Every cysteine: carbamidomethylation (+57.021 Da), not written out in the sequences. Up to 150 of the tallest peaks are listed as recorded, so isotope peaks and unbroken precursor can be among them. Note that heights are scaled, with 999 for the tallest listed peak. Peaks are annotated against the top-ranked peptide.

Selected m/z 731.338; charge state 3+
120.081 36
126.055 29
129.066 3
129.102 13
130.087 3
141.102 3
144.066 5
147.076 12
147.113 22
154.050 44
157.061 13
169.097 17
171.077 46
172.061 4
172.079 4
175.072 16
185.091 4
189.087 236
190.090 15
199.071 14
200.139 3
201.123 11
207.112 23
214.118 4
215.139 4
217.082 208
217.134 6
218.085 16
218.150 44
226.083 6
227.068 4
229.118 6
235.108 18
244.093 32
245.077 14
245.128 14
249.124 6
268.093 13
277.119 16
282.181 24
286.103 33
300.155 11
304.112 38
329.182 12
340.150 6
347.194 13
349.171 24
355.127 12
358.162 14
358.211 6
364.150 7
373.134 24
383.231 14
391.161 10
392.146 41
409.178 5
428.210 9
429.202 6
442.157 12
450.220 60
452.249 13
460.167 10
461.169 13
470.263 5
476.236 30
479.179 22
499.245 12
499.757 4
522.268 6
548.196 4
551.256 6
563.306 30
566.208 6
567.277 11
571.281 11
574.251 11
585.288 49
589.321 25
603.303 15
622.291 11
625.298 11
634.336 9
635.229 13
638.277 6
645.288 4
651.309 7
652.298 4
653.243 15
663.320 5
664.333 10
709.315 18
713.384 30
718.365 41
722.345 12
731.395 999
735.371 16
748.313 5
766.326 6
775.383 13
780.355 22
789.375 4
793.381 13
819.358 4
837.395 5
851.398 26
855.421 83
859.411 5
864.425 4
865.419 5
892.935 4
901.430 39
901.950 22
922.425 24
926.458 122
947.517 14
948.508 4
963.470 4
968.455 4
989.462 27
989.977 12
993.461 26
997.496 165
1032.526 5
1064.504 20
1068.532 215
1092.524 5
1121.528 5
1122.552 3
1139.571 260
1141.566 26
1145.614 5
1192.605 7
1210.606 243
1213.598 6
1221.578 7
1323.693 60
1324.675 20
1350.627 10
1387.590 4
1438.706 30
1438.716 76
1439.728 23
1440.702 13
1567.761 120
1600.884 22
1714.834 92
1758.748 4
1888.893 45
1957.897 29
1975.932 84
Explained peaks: y1 147.113; y2 218.150; y3 347.194; y4 476.236; y5 589.321; y6 718.365; y7 855.421; y7^2 428.210; y8 926.458; y9 997.496; y10 1068.532; y11 1139.571; y12 1210.606; y13 1323.693; y14 1438.716; y15 1567.761; y16 1714.834; y17^2 901.430; y18 1888.893; y19 1975.932; b2 217.082; b3 304.112; y1-H2O 129.102; y1-NH3 130.087; y2-H2O 200.139; y2-NH3 201.123; y3-H2O 329.182; y11-NH3 1122.552; y12-H2O 1192.605; y15-H2O^2 775.383; y19-H2O 1957.897; b2-H2O 199.071; b3-H2O 286.103; b4-H2O 373.134; b5-H2O 460.167; a2 189.087; int. SS-CO 147.076; int. SS-H2O 157.061; int. SS 175.072; int. SF-CO 207.112; int. AAA 214.118; int. ED-H2O 227.068; int. DL 229.118; int. SF 235.108; int. ED 245.077; int. FE-CO 249.124; int. FE 277.119; int. DLA 300.155; int. EDL-H2O 340.150; int. EDL 358.162; int. SFE 364.150; int. FED 392.146; int. SFED 479.179; immonium F 120.081; a2 iso1 190.090; b2 iso1 218.085; y14 iso1 1439.728
Top candidate: SESSSFEDLAAAAAHEIEEAK (0.99)
PTMs: none
Formula: C92H142N24O38
Calculated monoisotopic mass: 2190.9917 Da
Explained intensity: 56%
Cleavages seen: 19 of 20
Organism: Trichoplusia ni
Precursor neutral mass: 2190.992 Da

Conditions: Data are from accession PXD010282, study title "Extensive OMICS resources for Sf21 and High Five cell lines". Species in the dataset: Spodoptera frugiperda and Trichoplusia ni. Sample conditions: strain: High Five; material: cells; extract: tryptic peptides, high pH reversed-phase prefractionated; method: MaxQuant Andromeda peak list, HCD FTMS. The proteins underwent trypsin digestion. Note that fragments of known charge are reported as if singly charged.